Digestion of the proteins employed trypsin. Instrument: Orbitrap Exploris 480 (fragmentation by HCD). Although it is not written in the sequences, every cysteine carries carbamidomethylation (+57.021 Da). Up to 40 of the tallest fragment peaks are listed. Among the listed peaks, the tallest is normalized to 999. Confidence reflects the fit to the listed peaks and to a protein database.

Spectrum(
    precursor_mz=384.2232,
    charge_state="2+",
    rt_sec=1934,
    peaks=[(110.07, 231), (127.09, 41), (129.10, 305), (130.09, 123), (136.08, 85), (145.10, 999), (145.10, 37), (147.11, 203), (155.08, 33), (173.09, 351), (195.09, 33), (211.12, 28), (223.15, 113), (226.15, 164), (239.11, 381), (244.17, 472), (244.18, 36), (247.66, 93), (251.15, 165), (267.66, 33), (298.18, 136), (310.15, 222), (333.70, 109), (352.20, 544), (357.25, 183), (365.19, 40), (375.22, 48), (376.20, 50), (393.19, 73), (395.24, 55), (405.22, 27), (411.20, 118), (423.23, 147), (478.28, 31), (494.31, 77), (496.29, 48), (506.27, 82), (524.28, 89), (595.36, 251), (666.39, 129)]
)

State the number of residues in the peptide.
A total of 7 residues.

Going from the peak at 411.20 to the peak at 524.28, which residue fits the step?
Gap of 113.08 observed, consistent with residue mass 113.08 for leucine or isoleucine (L/I).

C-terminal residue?
Lysine, written K.

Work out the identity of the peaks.
147.11 [y1 +K]; 244.17 [y2 +P]; 357.25 [y3 +L]; 494.31 [y4 +H]; 247.66 [y4^2]; 595.36 [y5 +T]; 298.18 [y5^2]; 666.39 [y6 +A]; 333.70 [y6^2]; 173.09 [b2 +TA]; 411.20 [b4 +TH]; 524.28 [b5 +L]; 129.10 [y1-H2O]; 130.09 [y1-NH3]; 226.15 [y2-H2O]; 155.08 [b2-H2O]; 393.19 [b4-H2O]; 506.27 [b5-H2O]; 145.10 [a2]; 496.29 [a5]; 375.22 [precursor-H2O^2]; 211.12 [int TH-CO]; 223.15 [int HL-CO]; 239.11 [int TH]; 251.15 [int HL]; 310.15 [int ATH]; 352.20 [int THL]; 423.23 [int ATHL]; 110.07 [Imm-H]

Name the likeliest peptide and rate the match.
TATHLPK
Estimated probability: 0.99

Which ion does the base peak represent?
The signal at m/z 145.10 corresponds to a2, namely the first 2 residues (TA), charge 1+, minus CO.

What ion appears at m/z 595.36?
The peak at m/z 595.36 comes from y5, that is, the last 5 residues (THLPK), charge 1+.